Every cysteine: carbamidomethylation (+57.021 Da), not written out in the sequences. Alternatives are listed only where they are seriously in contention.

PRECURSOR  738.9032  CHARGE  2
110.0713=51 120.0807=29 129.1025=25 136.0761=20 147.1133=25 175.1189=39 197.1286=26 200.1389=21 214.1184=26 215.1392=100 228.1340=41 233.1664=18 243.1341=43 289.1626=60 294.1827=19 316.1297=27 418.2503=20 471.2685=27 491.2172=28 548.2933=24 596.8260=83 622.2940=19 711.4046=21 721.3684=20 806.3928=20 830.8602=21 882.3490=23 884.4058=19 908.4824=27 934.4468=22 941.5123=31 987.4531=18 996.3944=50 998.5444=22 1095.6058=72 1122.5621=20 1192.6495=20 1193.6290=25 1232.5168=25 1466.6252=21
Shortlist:
* NLGPPGPPFNITPR (0.90)
Mods: none
Monoisotopic mass: 1475.7885 Da
Matched intensity: 33%
Protein match: Myoferlin (MYOF, F1N3I4)
Position in protein: 1754-1767
Species: Bos taurus
Neutral mass: 1475.792 Da
Peaks accounted for: 120.0807 (immonium F) | 175.1189 (y1) | 200.1389 (a2) | 228.1340 (b2) | 471.2685 (y8++) | 548.2933 (y10++) | 596.8260 (y11++) | 941.5123 (y8) | 998.5444 (y9) | 1095.6058 (y10) | 1192.6495 (y11)

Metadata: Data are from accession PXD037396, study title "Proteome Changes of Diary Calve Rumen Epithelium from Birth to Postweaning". The sample under study is from Bos taurus. Sample details: strain: Holstein; material: rumen epithelium. Enzymatic digestion was performed using trypsin. Instrument: Q Exactive HF, HCD.